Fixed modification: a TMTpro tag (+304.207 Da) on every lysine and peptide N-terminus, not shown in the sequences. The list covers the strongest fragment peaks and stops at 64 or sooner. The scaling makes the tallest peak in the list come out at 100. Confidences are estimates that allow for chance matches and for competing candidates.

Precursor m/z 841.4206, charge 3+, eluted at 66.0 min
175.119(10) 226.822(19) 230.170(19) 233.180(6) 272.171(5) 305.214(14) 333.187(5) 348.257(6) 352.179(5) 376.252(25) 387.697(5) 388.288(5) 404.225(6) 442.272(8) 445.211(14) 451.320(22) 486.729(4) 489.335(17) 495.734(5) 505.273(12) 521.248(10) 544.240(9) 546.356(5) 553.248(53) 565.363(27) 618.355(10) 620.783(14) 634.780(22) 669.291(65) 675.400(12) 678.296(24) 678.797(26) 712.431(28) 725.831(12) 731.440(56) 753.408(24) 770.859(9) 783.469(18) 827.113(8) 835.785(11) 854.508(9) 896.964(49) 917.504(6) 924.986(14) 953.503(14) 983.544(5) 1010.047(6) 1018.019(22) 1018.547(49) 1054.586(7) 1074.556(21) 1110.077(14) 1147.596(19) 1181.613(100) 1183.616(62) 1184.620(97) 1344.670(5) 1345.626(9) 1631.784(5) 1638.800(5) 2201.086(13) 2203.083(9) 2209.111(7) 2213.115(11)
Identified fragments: 451.320 = y1+ +K, 565.363 = y2+ +N, 712.431 = y3+ +F, 783.469 = y4+ +A, 854.508 = y5+ +A, 983.544 = y6+ +E, 1054.586 = y7+ +A, 442.272 = b1+ +H, 352.179 = b3++ +M(+15.99)N, 387.697 = b4++ +A, 445.211 = b5++ +D, 495.734 = b6++ +T, 553.248 = b7++ +D, 634.780 = b8++ +Y, 678.296 = b9++ +S, 486.729 = b6-H2O++, 544.240 = b7-H2O++, 669.291 = b9-H2O++, 725.831 = b10-H2O++, 305.214 = tag ion, 678.797 = b9++ 13C
Potential peptides:
  HM(+15.99)NADTDYSIAEAAFNK (prob. 0.99)
Modifications: oxidation on M2
Mass error: -0.2 ppm
Explained intensity: 32%
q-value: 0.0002
Source protein: Maltose/maltodextrin-binding periplasmic protein (malE, P0AEX9)
Position in protein: 229-245
Residues whose order the peaks leave open: M2-N3

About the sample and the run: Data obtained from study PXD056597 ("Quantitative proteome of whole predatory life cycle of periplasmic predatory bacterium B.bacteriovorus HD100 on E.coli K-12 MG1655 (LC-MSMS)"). Organism of origin: Bdellovibrio bacteriovorus HD100. The enzyme used for digestion was trypsin. Instrument of acquisition: Orbitrap Fusion Lumos.